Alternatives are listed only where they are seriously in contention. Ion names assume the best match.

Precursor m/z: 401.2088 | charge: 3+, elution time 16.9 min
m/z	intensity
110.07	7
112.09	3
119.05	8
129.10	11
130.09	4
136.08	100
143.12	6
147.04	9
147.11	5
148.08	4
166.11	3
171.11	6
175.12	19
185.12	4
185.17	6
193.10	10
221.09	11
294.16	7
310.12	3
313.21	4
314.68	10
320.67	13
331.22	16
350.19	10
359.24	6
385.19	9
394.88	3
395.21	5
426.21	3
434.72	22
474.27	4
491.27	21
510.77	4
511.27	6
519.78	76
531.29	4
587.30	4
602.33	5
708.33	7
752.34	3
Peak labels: 136.08 -> imm Y, 519.78 -> y9++, 434.72 -> y7++, 491.27 -> y8++, 175.12 -> y1, 331.22 -> y2, 320.67 -> y5++, 221.09 -> b2, 193.10 -> a2, 385.19 -> y6++, 110.07 -> imm H, 511.27 -> y9-NH3++, 171.11 -> GL internal, 143.12 -> GL-CO internal, 395.21 -> precursor-H2O+++, 313.21 -> y2-H2O, 510.77 -> y9-H2O++, 426.21 -> y7-NH3++, 166.11 -> y2++, 310.12 -> GHD internal, 112.09 -> imm R-NH3, 752.34 -> y6-NH3
Likeliest peptide: YGLVEGHDRR (high, 99%)
Elemental formula: C51H80N18O16 | Theoretical neutral mass: 1200.6000 Da | Explained intensity: 76% | Bond coverage: 7 of 9 | Measured neutral mass: 1200.605 Da | Residues the ladder does not order: G6-D8

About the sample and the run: The specimen is from Homo sapiens. Experimental condition: strain: HUVEC; material: endothelial cell lysate immunoprecipitate; treatment: untreated; time: 0 min; extract: control IP (mouse IgG); method: nanoLC-MS/MS Q Exactive, label-free DDA. Spectra were acquired by HCD fragmentation.